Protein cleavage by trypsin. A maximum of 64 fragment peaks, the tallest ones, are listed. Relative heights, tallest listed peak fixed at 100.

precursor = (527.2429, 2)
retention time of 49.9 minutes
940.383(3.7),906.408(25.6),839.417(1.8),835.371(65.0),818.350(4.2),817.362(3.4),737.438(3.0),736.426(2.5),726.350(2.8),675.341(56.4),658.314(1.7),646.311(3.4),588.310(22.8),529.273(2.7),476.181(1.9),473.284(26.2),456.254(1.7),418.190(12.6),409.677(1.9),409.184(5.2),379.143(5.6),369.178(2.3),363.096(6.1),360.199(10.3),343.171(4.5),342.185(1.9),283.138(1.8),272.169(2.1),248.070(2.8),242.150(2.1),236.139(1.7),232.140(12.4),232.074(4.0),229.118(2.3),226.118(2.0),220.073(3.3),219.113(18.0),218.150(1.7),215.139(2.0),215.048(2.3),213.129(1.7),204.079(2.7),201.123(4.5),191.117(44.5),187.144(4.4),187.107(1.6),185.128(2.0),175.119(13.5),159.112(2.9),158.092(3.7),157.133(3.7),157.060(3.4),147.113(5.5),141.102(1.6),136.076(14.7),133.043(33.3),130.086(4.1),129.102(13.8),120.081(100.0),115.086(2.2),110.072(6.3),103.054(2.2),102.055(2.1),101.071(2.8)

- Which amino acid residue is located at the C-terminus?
  Arginine, symbol R.

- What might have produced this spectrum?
  FAC(cam)SDLQGR (0.99)

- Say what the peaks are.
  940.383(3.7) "n/a",906.408(25.6) "y8",839.417(1.8) "n/a",835.371(65.0) "y7",818.350(4.2) "y7-NH3",817.362(3.4) "y7-H2O",737.438(3.0) "n/a",736.426(2.5) "n/a",726.350(2.8) "n/a",675.341(56.4) "y6",658.314(1.7) "y6-NH3",646.311(3.4) "n/a",588.310(22.8) "y5",529.273(2.7) "n/a",476.181(1.9) "C(cam)SDL internal",473.284(26.2) "y4",456.254(1.7) "y4-NH3",418.190(12.6) "y7^2+",409.677(1.9) "y7-NH3^2+",409.184(5.2) "y7-H2O^2+",379.143(5.6) "b3",369.178(2.3) "n/a",363.096(6.1) "C(cam)SD internal",360.199(10.3) "y3",343.171(4.5) "y3-NH3",342.185(1.9) "n/a",283.138(1.8) "n/a",272.169(2.1) "n/a",248.070(2.8) "C(cam)S internal",242.150(2.1) "LQ internal",236.139(1.7) "n/a",232.140(12.4) "y2",232.074(4.0) "AC(cam) internal",229.118(2.3) "DL internal",226.118(2.0) "n/a",220.073(3.3) "C(cam)S-CO internal",219.113(18.0) "b2",218.150(1.7) "n/a",215.139(2.0) "n/a",215.048(2.3) "n/a",213.129(1.7) "n/a",204.079(2.7) "AC(cam)-CO internal",201.123(4.5) "DL-CO internal",191.117(44.5) "a2",187.144(4.4) "n/a",187.107(1.6) "n/a",185.128(2.0) "n/a",175.119(13.5) "y1",159.112(2.9) "n/a",158.092(3.7) "y1-NH3",157.133(3.7) "n/a",157.060(3.4) "n/a",147.113(5.5) "n/a",141.102(1.6) "n/a",136.076(14.7) "n/a",133.043(33.3) "imm. C(cam)",130.086(4.1) "n/a",129.102(13.8) "n/a",120.081(100.0) "imm. F",115.086(2.2) "n/a",110.072(6.3) "n/a",103.054(2.2) "n/a",102.055(2.1) "n/a",101.071(2.8) "imm. Q"

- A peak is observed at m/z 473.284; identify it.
  That's y4 at m/z 473.284, in other words the last 4 residues (LQGR), charge 1+.

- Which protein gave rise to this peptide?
  Low affinity immunoglobulin epsilon Fc receptor (Fcer2, P20693), residues 212 to 220 (other genes whose proteins hold it: 1).

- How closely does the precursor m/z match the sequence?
  +0.3 ppm, based on a calculated m/z of 527.2427.